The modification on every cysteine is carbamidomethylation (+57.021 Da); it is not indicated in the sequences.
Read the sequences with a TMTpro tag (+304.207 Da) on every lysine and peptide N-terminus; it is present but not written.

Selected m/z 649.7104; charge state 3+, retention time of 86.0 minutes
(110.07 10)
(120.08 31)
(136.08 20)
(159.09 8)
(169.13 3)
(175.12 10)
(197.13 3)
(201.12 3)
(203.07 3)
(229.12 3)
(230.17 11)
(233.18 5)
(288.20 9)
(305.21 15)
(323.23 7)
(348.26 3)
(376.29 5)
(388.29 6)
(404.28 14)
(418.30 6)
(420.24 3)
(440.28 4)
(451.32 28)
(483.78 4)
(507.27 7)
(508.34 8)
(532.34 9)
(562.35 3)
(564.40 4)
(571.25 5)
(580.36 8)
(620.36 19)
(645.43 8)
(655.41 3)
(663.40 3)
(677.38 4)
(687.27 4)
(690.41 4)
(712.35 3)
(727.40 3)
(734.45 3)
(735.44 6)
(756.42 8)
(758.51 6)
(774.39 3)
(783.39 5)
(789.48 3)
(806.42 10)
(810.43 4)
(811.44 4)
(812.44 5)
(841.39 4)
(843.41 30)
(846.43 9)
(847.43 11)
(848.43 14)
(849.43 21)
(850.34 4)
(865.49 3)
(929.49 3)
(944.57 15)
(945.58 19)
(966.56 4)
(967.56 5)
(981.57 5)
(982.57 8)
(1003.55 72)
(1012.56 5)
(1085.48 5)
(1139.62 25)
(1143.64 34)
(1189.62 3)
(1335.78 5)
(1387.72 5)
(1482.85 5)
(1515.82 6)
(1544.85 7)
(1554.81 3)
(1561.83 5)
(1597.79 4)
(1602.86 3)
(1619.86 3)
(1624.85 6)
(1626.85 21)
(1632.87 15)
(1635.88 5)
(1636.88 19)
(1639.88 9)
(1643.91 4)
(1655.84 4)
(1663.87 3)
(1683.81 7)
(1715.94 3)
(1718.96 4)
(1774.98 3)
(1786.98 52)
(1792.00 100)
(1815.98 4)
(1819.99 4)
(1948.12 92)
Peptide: VQLLADPTGAFGK, carrying a sodium ion in place of a proton (+21.982 Da) at an undetermined site
Match confidence: toss-up
Measured neutral mass: 1946.109 Da
Interpreted peaks: 451.32 y(1), 508.34 y(2), 655.41 y(3), 981.57 y(7), 1189.62 y(9), 404.28 b(1), 532.34 b(2), 645.43 b(3), 758.51 b(4), 966.56 b(6), 376.29 a(1), 120.08 imm F, 305.21 tag ion, 967.56 b(6) M+1

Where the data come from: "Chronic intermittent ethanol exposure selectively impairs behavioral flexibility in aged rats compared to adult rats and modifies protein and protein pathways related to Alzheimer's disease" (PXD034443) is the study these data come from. The sample was taken from Rattus norvegicus. Sample details: material: hippocampus; time: young adult (8 weeks old at start); tmt mix: ethanol gavage and water gavage rats; fraction: 17. The proteins had been digested by trypsin. Instrument | Q Exactive HF.